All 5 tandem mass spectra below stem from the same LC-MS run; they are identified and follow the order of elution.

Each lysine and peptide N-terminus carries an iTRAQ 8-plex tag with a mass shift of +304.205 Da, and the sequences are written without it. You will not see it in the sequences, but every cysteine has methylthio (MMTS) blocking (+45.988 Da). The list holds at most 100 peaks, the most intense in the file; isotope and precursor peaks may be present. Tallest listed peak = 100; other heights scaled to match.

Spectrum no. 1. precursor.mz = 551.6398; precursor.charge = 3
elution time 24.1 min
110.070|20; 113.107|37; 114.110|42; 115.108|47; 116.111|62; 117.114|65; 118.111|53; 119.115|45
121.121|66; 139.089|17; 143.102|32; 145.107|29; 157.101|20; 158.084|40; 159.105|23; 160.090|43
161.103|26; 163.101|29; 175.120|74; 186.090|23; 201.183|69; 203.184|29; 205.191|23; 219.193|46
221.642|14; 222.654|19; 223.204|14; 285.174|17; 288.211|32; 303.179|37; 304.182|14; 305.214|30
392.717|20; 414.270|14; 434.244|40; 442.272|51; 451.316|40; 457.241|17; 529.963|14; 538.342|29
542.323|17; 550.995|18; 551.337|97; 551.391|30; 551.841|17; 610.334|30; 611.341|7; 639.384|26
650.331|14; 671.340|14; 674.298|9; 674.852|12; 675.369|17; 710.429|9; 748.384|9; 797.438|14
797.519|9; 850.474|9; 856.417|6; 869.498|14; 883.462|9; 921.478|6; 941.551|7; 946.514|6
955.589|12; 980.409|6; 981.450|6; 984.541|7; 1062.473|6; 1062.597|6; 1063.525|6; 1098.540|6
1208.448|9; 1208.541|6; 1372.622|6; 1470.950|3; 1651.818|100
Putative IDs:
1. HLNDETTSK (99%)
Elemental formula: C56[13C]14H117N19[15N]2O24
Precursor mass error: -0.9 ppm
Residues the ladder does not order: N3-D4
Annotation: {"110.070": "imm. H", "113.107": "reporter ion", "114.110": "reporter ion", "115.108": "reporter ion", "116.111": "reporter ion", "117.114": "reporter ion", "118.111": "reporter ion", "119.115": "reporter ion", "121.121": "reporter ion", "221.642": "b1^2", "305.214": "whole tag", "392.717": "b4^2", "414.270": "a1", "442.272": "b1", "451.316": "y1", "457.241": "b5^2", "538.342": "y2", "869.498": "y5", "1098.540": "y7"}

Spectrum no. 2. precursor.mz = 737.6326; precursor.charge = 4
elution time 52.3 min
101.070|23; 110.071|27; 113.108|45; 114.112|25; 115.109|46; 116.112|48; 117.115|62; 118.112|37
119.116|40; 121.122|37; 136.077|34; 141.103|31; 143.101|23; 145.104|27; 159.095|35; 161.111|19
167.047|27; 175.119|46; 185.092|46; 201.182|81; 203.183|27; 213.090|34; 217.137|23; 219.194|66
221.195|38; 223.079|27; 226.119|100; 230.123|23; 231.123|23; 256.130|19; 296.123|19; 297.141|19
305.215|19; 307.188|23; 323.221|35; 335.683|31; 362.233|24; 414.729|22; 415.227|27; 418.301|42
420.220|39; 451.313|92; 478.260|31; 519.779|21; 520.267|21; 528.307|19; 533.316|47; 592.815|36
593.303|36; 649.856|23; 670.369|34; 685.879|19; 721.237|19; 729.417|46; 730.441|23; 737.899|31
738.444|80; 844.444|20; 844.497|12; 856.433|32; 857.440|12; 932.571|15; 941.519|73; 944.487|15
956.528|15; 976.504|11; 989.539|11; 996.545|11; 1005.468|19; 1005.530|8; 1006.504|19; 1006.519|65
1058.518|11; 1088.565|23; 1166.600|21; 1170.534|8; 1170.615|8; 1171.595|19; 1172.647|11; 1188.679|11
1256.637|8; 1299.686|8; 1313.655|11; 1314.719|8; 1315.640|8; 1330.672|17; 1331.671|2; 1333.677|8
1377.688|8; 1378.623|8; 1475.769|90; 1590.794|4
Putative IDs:
1. GHNGWVTQIATTPQFPDM[+15.9949]ILSASR (90%)
Elemental formula: C123[13C]7H203N36[15N]O39S
Precursor mass error: +1.6 ppm
Residues the ladder does not order: H2-G4, T7-Q8, I9-T12, P13-I19, S21-S23
Annotation: {"101.070": "imm. Q", "110.071": "imm. H", "113.108": "reporter ion", "114.112": "reporter ion", "115.109": "reporter ion", "116.112": "reporter ion", "117.115": "reporter ion", "118.112": "reporter ion", "119.116": "reporter ion", "121.122": "reporter ion", "159.095": "imm. W", "175.119": "y1", "305.215": "whole tag", "335.683": "b4^2", "362.233": "b1", "420.220": "y4", "478.260": "b6^2", "519.779": "b7-18^2", "520.267": "b7-17^2", "533.316": "y5", "592.815": "b8^2", "670.369": "b4", "856.433": "b5", "857.440": "b5+i", "1166.600": "b8-18", "1377.688": "y12"}

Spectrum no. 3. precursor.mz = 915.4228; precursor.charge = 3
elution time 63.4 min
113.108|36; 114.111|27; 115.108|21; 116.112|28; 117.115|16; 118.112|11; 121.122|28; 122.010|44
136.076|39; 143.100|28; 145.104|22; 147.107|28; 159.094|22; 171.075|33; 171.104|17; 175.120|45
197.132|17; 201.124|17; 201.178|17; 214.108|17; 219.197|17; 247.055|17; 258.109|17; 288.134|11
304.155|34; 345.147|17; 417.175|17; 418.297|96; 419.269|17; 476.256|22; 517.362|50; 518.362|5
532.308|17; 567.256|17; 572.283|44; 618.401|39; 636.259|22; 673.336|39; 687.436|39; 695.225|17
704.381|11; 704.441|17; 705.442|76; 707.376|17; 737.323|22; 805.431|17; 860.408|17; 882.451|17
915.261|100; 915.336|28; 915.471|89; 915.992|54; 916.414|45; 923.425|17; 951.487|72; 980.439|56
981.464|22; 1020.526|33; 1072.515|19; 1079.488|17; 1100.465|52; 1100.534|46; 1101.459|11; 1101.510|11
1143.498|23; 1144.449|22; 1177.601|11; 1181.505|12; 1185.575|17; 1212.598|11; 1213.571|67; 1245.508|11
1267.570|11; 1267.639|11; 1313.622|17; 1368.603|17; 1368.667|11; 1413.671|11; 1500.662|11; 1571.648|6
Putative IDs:
1. LVTSPCCIVTSTYGWTANM[+15.9949]ER (99%)
Elemental formula: C109[13C]7H186N29[15N]O36S5
Precursor mass error: +0.4 ppm
Residues the ladder does not order: P5-C6, C7-I8, V9-T10, S11-T12, G14-W15, T16-M19
Annotation: {"113.108": "reporter ion", "114.111": "reporter ion", "115.108": "reporter ion", "116.112": "reporter ion", "117.115": "reporter ion", "118.112": "reporter ion", "121.122": "reporter ion", "136.076": "imm. Y", "159.094": "imm. W", "175.120": "y1", "304.155": "y2", "418.297": "b1", "517.362": "b2", "518.362": "b2+i", "618.401": "b3", "687.436": "b4-18", "705.442": "b4", "737.323": "y6", "951.487": "b6", "980.439": "y8", "1079.488": "y9-64", "1143.498": "y9", "1185.575": "a8", "1213.571": "b8", "1267.570": "y11-64", "1413.671": "b10"}

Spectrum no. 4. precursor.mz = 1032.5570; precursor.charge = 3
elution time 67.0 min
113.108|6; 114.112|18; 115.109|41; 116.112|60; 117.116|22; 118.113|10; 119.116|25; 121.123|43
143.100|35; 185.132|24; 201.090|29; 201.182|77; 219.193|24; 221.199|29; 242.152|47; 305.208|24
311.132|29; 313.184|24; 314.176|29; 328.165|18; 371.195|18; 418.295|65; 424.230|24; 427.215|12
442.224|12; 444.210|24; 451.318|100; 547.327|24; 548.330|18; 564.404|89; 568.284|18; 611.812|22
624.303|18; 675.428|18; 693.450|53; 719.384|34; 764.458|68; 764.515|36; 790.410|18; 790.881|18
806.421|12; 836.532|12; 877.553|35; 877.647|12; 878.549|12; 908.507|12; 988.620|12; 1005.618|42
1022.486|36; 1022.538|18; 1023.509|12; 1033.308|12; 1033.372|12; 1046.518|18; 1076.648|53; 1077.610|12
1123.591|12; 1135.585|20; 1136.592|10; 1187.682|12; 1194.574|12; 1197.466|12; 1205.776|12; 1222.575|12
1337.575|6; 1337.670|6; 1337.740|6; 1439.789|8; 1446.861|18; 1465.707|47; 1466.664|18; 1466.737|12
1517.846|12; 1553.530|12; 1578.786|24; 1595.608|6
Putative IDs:
1. LEGDSTDLSDQIAELQAQIAELK (99%)
Elemental formula: C119[13C]14H223N33[15N]2O48
Precursor mass error: -0.1 ppm
Residues the ladder does not order: E2-D4, T6-D7, S9-Q11, E14-Q16, I19-A20
Annotation: {"113.108": "reporter ion", "114.112": "reporter ion", "115.109": "reporter ion", "116.112": "reporter ion", "117.116": "reporter ion", "118.113": "reporter ion", "119.116": "reporter ion", "121.123": "reporter ion", "371.195": "int(ELQ)", "418.295": "b1", "444.210": "int(LSDQ)", "451.318": "y1", "564.404": "y2", "675.428": "y3-18", "693.450": "y3", "719.384": "b4", "806.421": "b5", "877.553": "y5", "878.549": "y5+i", "1005.618": "y6", "1022.486": "b7", "1076.648": "y7", "1135.585": "b8", "1136.592": "b8+i", "1187.682": "y8-17", "1446.861": "y10", "1465.707": "b11", "1578.786": "b12"}

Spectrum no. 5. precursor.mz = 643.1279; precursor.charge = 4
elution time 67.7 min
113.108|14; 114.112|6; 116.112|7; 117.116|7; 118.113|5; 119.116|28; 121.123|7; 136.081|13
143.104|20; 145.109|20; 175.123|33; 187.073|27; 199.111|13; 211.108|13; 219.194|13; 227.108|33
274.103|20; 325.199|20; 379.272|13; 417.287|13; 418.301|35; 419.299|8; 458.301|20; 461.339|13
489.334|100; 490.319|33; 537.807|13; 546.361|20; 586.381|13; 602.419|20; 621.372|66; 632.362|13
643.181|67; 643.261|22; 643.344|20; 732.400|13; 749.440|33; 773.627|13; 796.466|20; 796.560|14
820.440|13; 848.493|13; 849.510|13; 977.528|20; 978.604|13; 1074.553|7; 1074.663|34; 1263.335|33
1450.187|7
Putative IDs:
1. LAPPLVTLLSGEPEVQYVALR (90%)
Elemental formula: C112[13C]7H197N28[15N]O33
Precursor mass error: -0.3 ppm
Residues the ladder does not order: P4-E12, V18-R21
Annotation: {"113.108": "reporter ion", "114.112": "reporter ion", "116.112": "reporter ion", "117.116": "reporter ion", "118.113": "reporter ion", "119.116": "reporter ion", "121.123": "reporter ion", "274.103": "int(SGE)", "418.301": "b1", "458.301": "y4", "461.339": "a2", "489.334": "b2", "537.807": "y9^2", "586.381": "b3", "621.372": "y5", "732.400": "y6-17", "749.440": "y6", "848.493": "y7", "977.528": "y8"}

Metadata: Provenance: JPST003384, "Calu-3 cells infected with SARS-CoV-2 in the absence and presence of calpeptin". Species of origin: Homo sapiens. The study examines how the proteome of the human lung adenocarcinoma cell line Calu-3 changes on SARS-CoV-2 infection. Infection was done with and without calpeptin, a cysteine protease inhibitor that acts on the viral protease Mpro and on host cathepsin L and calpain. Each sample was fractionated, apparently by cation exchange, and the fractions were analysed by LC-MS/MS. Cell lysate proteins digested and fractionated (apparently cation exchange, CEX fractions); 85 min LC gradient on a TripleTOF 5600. Conditions of this sample: strain: Calu-3; material: cells. Proteolysis: trypsin. Analysis was carried out on TripleTOF 5600.